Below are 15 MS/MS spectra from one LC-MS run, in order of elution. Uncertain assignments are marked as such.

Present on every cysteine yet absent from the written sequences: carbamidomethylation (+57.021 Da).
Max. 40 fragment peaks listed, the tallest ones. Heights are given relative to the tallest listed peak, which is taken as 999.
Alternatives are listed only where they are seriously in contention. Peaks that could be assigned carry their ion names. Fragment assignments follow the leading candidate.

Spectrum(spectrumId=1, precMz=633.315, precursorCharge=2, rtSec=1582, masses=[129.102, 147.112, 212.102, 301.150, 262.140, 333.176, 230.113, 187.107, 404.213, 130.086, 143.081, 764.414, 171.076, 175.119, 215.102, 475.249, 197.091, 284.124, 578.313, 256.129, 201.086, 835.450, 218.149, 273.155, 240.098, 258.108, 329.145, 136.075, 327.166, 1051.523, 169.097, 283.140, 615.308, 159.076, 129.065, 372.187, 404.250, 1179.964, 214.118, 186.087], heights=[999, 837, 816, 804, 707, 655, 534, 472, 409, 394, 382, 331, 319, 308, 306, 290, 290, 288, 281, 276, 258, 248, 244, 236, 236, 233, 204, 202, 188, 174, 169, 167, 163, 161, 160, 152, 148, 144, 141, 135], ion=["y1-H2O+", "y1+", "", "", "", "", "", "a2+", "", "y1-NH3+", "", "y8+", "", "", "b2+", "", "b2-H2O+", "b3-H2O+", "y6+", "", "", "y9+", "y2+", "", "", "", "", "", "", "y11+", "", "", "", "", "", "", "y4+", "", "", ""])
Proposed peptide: [Delta:H(2)C(2)]-TSSEASVSSSVAK [probable]
Measured neutral mass: 1264.615 Da

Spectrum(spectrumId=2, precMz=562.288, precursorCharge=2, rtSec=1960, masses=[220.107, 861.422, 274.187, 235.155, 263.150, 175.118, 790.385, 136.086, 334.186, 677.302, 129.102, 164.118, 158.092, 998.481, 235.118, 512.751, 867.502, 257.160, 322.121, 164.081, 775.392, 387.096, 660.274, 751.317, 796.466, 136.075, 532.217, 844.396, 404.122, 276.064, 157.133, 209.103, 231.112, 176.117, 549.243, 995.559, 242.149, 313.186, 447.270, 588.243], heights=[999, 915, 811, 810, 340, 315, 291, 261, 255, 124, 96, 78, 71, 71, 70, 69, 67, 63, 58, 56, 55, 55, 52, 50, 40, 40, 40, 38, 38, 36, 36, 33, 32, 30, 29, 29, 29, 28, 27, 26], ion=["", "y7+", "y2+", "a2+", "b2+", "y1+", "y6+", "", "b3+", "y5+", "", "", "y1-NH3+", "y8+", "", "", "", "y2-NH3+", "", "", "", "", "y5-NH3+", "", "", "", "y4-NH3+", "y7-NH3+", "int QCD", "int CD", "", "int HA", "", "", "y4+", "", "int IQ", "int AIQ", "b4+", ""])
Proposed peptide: [Delta:H(2)C(2)]-VHAIQCDVR [probable]
Measured neutral mass: 1122.561 Da

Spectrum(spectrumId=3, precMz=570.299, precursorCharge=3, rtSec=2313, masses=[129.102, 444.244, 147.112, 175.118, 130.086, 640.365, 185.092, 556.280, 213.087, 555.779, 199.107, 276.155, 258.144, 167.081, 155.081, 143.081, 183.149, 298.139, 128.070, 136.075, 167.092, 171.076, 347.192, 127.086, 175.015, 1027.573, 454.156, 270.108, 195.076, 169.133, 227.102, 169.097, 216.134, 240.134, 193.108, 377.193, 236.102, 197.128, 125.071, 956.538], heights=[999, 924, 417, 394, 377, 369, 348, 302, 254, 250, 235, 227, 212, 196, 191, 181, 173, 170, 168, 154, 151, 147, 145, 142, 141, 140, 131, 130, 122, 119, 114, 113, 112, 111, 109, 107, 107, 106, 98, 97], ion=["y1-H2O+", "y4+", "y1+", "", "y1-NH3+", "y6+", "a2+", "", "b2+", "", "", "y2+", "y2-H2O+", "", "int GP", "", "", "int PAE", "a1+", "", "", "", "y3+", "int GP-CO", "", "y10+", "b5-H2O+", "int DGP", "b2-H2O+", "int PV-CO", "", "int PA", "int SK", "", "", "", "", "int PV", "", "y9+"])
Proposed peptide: [Delta:H(2)C(2)]-EGSDGPLATSKPVPAEK [probable]
Measured neutral mass: 1707.875 Da

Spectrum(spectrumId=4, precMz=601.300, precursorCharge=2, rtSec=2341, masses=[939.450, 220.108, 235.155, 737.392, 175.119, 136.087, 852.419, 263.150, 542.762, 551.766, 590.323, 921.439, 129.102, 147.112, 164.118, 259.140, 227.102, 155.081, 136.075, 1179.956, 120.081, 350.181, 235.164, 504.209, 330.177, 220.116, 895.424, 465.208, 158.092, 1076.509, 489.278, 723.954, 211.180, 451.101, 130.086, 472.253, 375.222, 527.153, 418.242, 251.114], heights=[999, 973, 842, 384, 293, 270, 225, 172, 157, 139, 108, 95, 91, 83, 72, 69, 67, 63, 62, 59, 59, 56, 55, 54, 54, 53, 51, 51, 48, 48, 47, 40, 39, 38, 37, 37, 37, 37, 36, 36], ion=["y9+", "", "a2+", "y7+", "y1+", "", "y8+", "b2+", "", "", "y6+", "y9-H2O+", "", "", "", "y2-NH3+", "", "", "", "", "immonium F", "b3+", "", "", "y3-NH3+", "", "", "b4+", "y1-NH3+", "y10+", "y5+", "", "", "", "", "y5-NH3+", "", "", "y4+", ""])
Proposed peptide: [Delta:H(2)C(2)]-VHSDFTAAATR [probable]
Measured neutral mass: 1200.585 Da

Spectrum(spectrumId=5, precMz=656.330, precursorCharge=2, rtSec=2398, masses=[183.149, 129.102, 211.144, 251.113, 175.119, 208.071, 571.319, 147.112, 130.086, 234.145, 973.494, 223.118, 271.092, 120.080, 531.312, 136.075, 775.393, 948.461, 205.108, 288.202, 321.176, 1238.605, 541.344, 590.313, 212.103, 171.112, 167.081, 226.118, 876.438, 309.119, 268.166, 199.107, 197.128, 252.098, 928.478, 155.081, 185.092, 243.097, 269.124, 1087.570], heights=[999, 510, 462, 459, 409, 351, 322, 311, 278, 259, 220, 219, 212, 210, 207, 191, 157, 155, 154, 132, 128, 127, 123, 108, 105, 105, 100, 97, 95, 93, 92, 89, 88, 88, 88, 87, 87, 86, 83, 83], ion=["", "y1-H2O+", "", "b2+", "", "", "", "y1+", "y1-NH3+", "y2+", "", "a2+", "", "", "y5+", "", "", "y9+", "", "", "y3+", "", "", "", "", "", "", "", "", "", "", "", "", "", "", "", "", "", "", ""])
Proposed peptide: [Delta:H(2)C(2)]-SHISDQSPLSSK [likely]
Measured neutral mass: 1310.645 Da

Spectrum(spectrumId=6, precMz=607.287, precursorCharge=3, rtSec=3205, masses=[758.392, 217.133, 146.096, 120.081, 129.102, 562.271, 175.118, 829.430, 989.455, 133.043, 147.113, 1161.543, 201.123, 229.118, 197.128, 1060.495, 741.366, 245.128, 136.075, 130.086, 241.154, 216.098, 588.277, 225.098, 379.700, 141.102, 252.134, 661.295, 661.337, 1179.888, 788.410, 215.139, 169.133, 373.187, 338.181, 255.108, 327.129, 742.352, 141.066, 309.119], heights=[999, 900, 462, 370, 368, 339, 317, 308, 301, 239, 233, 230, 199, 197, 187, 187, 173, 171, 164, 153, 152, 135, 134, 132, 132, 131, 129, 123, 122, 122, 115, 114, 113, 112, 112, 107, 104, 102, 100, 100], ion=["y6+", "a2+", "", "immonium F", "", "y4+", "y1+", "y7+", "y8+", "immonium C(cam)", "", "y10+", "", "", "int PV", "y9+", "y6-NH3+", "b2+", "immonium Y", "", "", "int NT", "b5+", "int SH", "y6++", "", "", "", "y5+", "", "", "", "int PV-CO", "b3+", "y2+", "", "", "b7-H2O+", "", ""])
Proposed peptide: [Delta:H(2)C(2)]-AFQNTATACAPVSHYR [probable]
Measured neutral mass: 1818.839 Da

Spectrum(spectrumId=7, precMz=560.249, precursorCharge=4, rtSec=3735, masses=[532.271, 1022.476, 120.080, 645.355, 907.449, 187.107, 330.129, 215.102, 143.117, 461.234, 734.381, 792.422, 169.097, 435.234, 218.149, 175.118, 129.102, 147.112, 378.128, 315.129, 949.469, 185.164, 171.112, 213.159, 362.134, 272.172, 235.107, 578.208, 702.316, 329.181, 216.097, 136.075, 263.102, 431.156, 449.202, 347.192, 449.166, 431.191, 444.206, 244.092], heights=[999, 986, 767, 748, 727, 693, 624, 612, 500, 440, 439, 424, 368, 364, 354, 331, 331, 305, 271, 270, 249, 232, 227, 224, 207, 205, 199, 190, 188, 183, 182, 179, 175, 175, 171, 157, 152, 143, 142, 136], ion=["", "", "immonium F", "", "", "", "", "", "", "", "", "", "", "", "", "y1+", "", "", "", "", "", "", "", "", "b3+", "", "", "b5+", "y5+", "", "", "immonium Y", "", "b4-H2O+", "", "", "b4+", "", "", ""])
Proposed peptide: [Delta:H(2)C(2)]-YGDSEFTVQSTTGHCVHMR [possible]
Measured neutral mass: 2236.967 Da

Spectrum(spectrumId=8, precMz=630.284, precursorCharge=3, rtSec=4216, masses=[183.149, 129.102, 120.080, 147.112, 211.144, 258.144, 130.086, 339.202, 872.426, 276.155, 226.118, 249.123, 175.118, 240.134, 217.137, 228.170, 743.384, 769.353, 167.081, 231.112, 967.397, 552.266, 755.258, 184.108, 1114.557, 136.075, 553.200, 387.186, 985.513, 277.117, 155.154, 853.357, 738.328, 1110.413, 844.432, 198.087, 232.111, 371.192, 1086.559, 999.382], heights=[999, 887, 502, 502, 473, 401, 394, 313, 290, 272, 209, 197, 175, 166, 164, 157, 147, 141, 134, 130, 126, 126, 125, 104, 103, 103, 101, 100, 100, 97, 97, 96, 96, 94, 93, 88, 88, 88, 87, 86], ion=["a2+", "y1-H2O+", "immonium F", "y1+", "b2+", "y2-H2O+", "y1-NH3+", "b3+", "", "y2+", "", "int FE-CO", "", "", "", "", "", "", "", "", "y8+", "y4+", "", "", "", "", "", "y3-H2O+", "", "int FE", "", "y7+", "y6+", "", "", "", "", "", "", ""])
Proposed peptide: [Delta:H(2)C(2)]-LAQMISDHNDADFEEK [probable]
Measured neutral mass: 1887.830 Da

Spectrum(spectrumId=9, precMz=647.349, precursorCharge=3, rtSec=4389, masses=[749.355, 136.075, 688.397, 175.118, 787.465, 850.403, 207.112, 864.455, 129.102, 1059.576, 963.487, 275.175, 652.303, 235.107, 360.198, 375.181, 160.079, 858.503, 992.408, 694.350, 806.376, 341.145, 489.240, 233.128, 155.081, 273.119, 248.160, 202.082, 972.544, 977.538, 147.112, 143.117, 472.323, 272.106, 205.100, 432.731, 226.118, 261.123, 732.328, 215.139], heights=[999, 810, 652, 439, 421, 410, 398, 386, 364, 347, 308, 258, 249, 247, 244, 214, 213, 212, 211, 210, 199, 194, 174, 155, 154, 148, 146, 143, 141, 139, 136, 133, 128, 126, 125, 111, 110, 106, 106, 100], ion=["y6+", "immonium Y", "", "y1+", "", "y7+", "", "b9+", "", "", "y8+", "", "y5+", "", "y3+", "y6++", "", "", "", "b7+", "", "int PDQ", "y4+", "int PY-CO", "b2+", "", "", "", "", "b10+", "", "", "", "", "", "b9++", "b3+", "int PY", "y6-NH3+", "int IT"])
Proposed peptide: [Delta:H(2)C(2)]-AGAKPDQIGIITPYEGQR [probable]
Measured neutral mass: 1939.025 Da

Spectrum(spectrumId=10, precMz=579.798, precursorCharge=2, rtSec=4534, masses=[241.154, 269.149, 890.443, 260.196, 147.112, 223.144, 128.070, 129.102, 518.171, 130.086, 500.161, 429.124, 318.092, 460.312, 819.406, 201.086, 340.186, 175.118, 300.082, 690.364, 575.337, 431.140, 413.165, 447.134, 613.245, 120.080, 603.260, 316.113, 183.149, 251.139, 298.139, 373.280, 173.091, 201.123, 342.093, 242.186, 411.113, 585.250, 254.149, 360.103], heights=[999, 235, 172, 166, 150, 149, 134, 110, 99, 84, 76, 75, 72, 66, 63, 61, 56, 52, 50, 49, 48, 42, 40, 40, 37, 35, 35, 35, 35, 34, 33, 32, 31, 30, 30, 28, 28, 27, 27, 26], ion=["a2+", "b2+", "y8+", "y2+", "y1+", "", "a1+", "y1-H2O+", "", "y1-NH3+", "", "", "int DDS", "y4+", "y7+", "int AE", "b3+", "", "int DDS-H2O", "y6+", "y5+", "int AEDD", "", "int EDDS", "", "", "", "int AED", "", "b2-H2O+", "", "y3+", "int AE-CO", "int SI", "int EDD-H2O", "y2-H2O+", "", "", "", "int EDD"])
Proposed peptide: [Delta:H(2)C(2)]-ELAEDDSILK [probable]
Measured neutral mass: 1157.581 Da

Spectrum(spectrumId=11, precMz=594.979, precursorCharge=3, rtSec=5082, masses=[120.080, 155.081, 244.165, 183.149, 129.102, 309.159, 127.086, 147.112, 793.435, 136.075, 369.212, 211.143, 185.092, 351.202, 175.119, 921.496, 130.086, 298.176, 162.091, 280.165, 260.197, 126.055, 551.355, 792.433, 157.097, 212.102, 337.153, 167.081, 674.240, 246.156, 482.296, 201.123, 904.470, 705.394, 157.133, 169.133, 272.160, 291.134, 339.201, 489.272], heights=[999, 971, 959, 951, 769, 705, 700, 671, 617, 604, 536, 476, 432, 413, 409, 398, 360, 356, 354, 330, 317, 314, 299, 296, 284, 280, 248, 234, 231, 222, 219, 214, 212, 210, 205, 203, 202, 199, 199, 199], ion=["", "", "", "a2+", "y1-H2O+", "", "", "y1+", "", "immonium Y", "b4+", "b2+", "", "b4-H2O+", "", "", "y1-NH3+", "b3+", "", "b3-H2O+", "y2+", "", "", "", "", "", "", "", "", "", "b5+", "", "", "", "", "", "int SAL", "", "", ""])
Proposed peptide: [Delta:H(2)C(2)]-LASALAPSIYEHEDIK [possible]
Measured neutral mass: 1781.915 Da

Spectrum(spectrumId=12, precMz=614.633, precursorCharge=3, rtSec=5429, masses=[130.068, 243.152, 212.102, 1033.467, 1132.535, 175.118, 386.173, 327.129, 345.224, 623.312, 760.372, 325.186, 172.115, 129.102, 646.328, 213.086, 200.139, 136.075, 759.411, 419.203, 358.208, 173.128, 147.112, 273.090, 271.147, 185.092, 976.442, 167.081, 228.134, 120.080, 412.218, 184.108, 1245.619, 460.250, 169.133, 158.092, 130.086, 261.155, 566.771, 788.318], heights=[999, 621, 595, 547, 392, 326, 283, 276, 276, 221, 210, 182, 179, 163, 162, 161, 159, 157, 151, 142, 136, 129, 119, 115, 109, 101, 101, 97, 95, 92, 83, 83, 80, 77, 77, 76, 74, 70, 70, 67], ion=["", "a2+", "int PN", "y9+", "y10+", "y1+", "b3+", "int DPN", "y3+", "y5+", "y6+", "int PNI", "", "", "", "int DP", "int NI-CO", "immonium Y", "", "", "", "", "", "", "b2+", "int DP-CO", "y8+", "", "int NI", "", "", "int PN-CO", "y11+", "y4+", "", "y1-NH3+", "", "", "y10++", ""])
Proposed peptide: [Delta:H(2)C(2)]-IMDPNIVGSEHYDVAR [probable]
Measured neutral mass: 1840.877 Da

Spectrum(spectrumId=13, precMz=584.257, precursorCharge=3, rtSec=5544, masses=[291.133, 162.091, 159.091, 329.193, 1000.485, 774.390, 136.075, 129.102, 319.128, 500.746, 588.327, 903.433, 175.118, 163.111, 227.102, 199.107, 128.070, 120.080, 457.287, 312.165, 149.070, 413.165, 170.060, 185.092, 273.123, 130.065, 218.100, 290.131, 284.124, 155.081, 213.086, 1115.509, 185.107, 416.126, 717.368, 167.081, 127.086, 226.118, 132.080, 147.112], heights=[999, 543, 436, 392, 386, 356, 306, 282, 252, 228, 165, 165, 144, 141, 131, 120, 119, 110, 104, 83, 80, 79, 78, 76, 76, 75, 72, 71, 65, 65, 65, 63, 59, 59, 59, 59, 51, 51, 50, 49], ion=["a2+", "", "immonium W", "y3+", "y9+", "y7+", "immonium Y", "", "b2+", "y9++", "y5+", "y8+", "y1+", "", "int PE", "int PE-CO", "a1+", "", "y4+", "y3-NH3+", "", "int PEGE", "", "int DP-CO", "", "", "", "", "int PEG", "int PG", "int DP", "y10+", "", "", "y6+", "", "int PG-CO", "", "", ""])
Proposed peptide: [Delta:H(2)C(2)]-EYWMDPEGEMKPGR [probable]
Measured neutral mass: 1749.749 Da

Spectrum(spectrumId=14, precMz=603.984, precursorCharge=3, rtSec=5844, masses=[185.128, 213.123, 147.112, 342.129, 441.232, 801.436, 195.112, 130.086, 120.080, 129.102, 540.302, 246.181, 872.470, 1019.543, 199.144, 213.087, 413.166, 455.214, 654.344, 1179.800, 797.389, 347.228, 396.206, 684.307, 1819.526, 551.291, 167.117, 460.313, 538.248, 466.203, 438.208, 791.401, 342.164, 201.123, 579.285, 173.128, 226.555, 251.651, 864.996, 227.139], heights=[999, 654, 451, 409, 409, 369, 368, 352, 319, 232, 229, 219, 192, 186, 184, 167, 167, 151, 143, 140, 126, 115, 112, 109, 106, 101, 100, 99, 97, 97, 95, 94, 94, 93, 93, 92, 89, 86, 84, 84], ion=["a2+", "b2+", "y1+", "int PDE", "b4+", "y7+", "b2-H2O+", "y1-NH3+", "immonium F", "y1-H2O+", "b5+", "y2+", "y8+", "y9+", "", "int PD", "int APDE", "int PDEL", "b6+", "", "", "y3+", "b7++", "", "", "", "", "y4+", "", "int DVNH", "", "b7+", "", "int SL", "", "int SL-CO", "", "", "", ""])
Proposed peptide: [Delta:H(2)C(2)]-VSLDVNHFAPDELTVK [probable]
Measured neutral mass: 1808.930 Da

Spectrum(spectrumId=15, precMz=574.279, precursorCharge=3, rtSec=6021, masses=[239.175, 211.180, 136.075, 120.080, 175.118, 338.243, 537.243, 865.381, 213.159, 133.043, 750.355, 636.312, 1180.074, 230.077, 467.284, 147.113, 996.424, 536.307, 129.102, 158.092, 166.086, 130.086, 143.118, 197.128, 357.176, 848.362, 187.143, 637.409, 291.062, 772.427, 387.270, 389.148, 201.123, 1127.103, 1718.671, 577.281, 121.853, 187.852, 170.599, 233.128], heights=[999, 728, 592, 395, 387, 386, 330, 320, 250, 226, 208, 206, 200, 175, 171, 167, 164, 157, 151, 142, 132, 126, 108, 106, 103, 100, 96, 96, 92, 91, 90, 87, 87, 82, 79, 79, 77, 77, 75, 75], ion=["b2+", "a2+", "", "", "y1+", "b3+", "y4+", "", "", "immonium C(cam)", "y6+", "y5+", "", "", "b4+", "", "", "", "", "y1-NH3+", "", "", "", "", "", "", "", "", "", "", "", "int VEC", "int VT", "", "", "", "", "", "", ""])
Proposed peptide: [Delta:H(2)C(2)]-LVVECVMNNVTCTR [probable]
Measured neutral mass: 1719.815 Da

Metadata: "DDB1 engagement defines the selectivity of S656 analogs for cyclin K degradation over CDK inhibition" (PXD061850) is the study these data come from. Taxon: Homo sapiens. Conditions of this sample: strain: OCI-AML5; material: cells. The peptides come from proteins digested with trypsin. Fragmentation was carried out by HCD, with Q Exactive HF as the instrument.